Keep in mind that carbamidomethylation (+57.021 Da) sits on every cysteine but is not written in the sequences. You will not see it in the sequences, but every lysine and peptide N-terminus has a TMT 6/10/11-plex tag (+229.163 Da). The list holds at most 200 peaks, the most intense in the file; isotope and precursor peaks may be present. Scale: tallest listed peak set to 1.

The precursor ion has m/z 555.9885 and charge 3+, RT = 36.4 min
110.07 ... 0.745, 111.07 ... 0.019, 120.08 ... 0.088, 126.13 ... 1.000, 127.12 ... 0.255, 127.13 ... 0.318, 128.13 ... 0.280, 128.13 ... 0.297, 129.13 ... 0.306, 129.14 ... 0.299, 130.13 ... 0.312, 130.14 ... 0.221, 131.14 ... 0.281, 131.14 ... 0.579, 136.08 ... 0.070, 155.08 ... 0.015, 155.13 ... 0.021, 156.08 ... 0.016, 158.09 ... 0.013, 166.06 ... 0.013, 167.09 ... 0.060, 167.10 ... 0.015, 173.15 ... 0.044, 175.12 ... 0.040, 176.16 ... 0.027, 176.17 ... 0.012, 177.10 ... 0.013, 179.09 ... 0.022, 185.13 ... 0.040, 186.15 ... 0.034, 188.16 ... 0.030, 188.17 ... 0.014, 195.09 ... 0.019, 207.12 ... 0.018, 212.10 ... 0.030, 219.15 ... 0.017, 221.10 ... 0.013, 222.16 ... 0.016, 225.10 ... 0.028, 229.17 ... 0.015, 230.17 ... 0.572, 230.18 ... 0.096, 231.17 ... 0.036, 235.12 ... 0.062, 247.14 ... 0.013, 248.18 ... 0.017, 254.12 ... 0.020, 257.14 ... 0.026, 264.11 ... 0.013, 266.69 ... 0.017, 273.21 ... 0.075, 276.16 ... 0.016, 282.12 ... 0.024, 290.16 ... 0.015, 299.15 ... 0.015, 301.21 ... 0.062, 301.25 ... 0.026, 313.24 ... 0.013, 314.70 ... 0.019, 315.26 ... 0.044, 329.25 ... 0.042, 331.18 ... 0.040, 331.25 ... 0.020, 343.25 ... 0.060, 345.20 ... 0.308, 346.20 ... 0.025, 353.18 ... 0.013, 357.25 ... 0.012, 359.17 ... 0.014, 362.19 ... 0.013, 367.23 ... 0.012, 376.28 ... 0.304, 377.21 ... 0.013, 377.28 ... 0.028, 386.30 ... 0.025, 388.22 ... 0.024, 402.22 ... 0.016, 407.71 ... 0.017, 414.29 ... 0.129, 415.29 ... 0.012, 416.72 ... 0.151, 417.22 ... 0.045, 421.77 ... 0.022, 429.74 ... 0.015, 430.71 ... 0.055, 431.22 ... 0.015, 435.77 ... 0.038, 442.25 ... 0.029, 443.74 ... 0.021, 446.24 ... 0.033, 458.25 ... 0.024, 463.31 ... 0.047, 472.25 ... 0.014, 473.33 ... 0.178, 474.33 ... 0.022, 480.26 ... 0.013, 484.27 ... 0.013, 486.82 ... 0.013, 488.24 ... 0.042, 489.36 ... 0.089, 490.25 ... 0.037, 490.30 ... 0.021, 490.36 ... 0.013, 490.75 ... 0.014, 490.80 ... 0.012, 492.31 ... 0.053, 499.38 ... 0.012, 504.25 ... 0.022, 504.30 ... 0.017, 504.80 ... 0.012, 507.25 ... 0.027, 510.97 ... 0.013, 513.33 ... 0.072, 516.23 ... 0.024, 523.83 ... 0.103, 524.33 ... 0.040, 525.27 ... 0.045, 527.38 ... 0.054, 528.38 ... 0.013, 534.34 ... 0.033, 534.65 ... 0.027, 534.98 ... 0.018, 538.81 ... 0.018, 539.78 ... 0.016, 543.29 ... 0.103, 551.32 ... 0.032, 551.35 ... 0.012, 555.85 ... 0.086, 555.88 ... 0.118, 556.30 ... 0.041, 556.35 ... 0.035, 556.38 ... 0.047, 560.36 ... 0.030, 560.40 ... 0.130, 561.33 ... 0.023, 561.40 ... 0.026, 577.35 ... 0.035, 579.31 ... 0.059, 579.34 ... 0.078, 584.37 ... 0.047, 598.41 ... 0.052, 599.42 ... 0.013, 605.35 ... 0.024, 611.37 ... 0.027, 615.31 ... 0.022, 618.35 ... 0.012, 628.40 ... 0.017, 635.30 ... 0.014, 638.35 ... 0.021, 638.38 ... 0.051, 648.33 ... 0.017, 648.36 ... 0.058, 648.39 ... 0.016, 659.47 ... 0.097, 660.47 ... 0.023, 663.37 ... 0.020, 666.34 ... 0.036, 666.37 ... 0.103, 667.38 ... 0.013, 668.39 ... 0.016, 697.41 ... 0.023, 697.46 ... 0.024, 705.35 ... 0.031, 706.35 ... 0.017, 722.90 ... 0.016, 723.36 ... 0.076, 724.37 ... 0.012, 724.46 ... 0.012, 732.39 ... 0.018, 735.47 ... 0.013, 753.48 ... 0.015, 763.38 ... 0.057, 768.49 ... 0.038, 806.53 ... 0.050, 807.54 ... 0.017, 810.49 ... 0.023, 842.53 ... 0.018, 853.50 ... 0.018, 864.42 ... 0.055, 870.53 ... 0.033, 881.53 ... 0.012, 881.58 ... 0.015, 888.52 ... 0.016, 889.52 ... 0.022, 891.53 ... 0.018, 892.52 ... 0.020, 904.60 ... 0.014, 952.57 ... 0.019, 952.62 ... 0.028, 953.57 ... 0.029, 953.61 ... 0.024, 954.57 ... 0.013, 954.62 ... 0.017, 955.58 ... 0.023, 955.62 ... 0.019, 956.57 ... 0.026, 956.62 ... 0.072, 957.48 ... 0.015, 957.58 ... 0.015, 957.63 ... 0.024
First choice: DPHSGHFVALK 99%
Monoisotopic mass: 1664.9404 Da
Mass error: +1.9 ppm
Bond coverage: 10 of 10
Source protein: Cyclin-dependent kinase 4 (CDK4, P11802)
Position in protein: 25-35
Measured neutral mass: 1664.944 Da
Residues whose order the peaks leave open: none
What each peak is: y1+ +K = 376.28, y2+ +L = 489.36, y3+ +A = 560.40, y4+ +V = 659.47, y5+ +F = 806.53, b1+ +D = 345.20, b2+ +P = 442.25, b3+ +H = 579.31, b3++ = 290.16, b4+ +S = 666.34, b5+ +G = 723.36, b5++ = 362.19, b6++ +H = 430.71, b7++ +F = 504.25, b4-H2O+ = 648.33, b5-H2O+ = 705.35, b5-H2O++ = 353.18, a3+ = 551.32, a4+ = 638.35, int(HSG-H2O) = 264.11, int(HSG) = 282.12, int(PHSGH) = 516.23, Imm-H = 110.07, Imm-F = 120.08, tag ion = 230.17, reporter = 126.13, reporter = 127.12, reporter = 127.13, reporter = 128.13, reporter = 128.13, reporter = 129.13, reporter = 129.14, reporter = 130.13, reporter = 130.14, reporter = 131.14, reporter = 131.14, Imm-H isotope = 111.07, tag ion isotope = 231.17, b1+ isotope = 346.20, y1+ isotope = 377.28, b6++ isotope = 431.22, y2+ isotope = 490.36, y3+ isotope = 561.40, y4+ isotope = 660.47, b5-H2O+ isotope = 706.35, b5+ isotope = 724.37, y5+ isotope = 807.54

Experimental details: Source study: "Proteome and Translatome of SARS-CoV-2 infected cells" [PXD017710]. The material is from Homo sapiens. Experimental condition: run type: fraction series; material: cells; fraction: 7. The digest was prepared with trypsin. The measurements used Q Exactive HF as the mass spectrometer and HCD for fragmentation.